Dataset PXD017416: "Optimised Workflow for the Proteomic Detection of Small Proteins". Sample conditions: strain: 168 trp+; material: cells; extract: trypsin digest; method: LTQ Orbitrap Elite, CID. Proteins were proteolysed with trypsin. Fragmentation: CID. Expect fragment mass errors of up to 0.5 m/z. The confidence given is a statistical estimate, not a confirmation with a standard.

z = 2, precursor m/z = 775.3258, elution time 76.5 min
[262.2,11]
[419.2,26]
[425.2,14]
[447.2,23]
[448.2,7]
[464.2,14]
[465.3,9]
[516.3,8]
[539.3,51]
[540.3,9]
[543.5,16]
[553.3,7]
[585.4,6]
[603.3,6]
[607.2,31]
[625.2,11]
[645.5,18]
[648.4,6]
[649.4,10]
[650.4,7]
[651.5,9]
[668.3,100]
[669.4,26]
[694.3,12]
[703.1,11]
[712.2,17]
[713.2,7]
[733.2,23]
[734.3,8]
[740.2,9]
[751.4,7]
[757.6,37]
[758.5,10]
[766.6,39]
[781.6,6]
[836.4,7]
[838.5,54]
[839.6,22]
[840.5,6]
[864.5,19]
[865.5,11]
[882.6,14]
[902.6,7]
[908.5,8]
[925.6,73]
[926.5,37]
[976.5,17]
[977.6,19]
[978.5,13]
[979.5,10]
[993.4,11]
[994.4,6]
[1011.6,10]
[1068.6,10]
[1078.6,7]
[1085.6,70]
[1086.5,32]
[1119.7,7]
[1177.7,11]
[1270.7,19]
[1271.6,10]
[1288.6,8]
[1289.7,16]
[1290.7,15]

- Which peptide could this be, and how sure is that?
  EMGFC(cam)SGIENYSR
Confidence in the match: firm, 99%

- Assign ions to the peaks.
  668.3 = y5, 925.6 = y8, 1085.6 = y9, 838.5 = y7, 539.3 = y4, 766.6 = p-H2O++, 926.5 = y8 isotope, 1086.5 = y9 isotope, 607.2 = b5-H2O, 669.4 = y5 isotope, 447.2 = b4-H2O, 839.6 = y7 isotope, 864.5 = b8-H2O, 645.5 = y11++, 712.2 = b6, 543.5 = y9++, 1289.7 = y11, 1290.7 = y11 isotope, 882.6 = b8, 425.2 = y3, 694.3 = b6-H2O, 262.2 = y2, 865.5 = b8-H2O isotope, 993.4 = b9-H2O, 625.2 = b5, 1068.6 = y9-NH3, 1011.6 = b9, 540.3 = y4 isotope, 908.5 = y8-NH3, 1288.6 = b11, 713.2 = b6 isotope, 751.4 = b7-H2O, 448.2 = b4-H2O isotope, 994.4 = b9-H2O isotope, 781.6 = y6

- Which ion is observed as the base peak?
  m/z 668.3 is labelled y5, which refers to the last 5 residues (ENYSR), charge 1+.